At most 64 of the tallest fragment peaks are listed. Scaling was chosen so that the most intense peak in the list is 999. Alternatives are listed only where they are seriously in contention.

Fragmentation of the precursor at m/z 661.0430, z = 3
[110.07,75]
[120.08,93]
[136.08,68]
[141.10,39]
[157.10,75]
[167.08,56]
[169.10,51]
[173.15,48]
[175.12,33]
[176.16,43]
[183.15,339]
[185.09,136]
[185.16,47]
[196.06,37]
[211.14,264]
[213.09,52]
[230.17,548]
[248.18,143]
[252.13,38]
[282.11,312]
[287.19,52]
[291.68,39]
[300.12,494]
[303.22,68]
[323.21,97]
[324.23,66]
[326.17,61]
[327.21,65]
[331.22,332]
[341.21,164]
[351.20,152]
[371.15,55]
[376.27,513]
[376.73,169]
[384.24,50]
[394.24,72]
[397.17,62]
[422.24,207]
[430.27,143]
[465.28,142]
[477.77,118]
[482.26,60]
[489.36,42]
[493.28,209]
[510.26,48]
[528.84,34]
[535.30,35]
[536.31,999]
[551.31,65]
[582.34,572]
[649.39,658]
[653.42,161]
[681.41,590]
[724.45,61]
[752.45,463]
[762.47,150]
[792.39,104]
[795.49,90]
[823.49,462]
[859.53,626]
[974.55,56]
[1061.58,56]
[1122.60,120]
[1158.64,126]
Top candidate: (+229.16)-TPPGVAAPSDPLLC(+57.02)K(+229.16) (prob. 0.99)
Elemental formula: C83[13C]8H151N19[15N]2O25S
Precursor error: -2.4 ppm
Intensity explained: 83%
Cleavages seen: 12 of 14
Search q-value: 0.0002
Protein's organism: Mus musculus
Peak identities:
[110.07,75] <?>
[120.08,93] <?>
[136.08,68] <?>
[141.10,39] <internal AP-CO>
[157.10,75] <internal GV>
[167.08,56] <internal PS-H2O>
[169.10,51] <internal AP>
[173.15,48] <?>
[175.12,33] <?>
[176.16,43] <?>
[183.15,339] <internal PL-CO>
[185.09,136] <internal PS>
[185.16,47] <?>
[196.06,37] <?>
[211.14,264] <internal PL>
[213.09,52] <internal DP>
[230.17,548] <tag ion>
[248.18,143] <?>
[252.13,38] <internal PPG>
[282.11,312] <internal PSD-H2O>
[287.19,52] <?>
[291.68,39] <?>
[300.12,494] <internal PSD>
[303.22,68] <a1>
[323.21,97] <?>
[324.23,66] <internal PLL>
[326.17,61] <internal DPL>
[327.21,65] <?>
[331.22,332] <b1>
[341.21,164] <?>
[351.20,152] <internal PPGV>
[371.15,55] <internal APSD>
[376.27,513] <y1>
[376.73,169] <?>
[384.24,50] <?>
[394.24,72] <?>
[397.17,62] <internal PSDP>
[422.24,207] <internal PPGVA>
[430.27,143] <y5++>
[465.28,142] <?>
[477.77,118] <?>
[482.26,60] <?>
[489.36,42] <?>
[493.28,209] <internal PPGVAA>
[510.26,48] <internal PSDPL>
[528.84,34] <?>
[535.30,35] <?>
[536.31,999] <y2>
[551.31,65] <?>
[582.34,572] <b4>
[649.39,658] <y3>
[653.42,161] <a5>
[681.41,590] <b5>
[724.45,61] <a6>
[752.45,463] <b6>
[762.47,150] <y4>
[792.39,104] <?>
[795.49,90] <a7>
[823.49,462] <b7>
[859.53,626] <y5>
[974.55,56] <y6>
[1061.58,56] <y7>
[1122.60,120] <b10>
[1158.64,126] <y8>

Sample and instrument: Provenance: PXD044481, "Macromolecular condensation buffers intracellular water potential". Species: Mus musculus. Experimental condition: material: primary lung fibroblasts; tmt channels: control, hypoosmotic, hyperosmotic, low temperature, high temperature (duplicates) mixed in one run. Protease used: trypsin. The instrument in this experiment was Q Exactive; ions were fragmented by HCD.